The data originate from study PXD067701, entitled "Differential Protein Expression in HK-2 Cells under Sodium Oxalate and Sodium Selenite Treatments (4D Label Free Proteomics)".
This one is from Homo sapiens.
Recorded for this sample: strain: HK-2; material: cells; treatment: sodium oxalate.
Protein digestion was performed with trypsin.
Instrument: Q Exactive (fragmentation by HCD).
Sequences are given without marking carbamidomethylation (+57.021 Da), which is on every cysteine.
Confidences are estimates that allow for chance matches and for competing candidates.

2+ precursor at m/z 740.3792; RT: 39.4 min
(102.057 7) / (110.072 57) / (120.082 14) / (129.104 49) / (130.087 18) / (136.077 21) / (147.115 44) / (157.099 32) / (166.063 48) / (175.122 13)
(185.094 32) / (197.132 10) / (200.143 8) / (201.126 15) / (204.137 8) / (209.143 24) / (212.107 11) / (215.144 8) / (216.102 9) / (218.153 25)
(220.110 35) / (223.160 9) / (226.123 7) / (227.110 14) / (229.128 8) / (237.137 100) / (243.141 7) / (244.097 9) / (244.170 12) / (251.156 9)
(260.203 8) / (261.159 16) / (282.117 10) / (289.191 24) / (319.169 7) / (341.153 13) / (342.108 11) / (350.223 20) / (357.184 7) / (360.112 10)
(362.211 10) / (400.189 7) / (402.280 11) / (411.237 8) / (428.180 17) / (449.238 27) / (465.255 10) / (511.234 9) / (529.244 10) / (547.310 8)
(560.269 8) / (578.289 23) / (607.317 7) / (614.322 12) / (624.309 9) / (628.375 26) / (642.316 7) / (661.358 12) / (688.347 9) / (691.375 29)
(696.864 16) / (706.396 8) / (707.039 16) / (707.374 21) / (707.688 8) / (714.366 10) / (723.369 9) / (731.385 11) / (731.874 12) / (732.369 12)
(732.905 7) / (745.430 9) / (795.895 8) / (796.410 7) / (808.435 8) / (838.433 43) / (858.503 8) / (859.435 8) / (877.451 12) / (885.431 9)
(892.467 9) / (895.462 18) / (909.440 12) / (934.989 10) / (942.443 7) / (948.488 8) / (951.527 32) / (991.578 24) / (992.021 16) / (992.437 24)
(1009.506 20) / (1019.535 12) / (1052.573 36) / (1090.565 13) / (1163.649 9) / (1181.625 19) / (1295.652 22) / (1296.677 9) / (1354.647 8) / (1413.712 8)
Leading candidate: SPNETLFLESTNK - 99%
Calculated monoisotopic mass: 1478.7253 Da
Mass error: +12.5 ppm
Share of listed intensity explained: 36%
Backbone bonds with an ion: 12 of 12
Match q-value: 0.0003
Peak identities:
y1	147.115
y2	261.159
y3	362.211
y4	449.238
y5	578.289
y6	691.375
y7	838.433
y8	951.527
y9	1052.573
y10	1181.625
y11	1295.652
y12²⁺	696.864
b2	185.094
b4	428.180
b6	642.316
y1-H2O	129.104
y1-NH3	130.087
y5-H2O	560.269
y12-NH3²⁺	688.347
b3-NH3	282.117
b6-H2O	624.309
b8-NH3	885.431
a2	157.099
a4	400.189
a6	614.322
p-H2O²⁺	731.385
p-NH3²⁺	731.874
imm E	102.057
imm F	120.082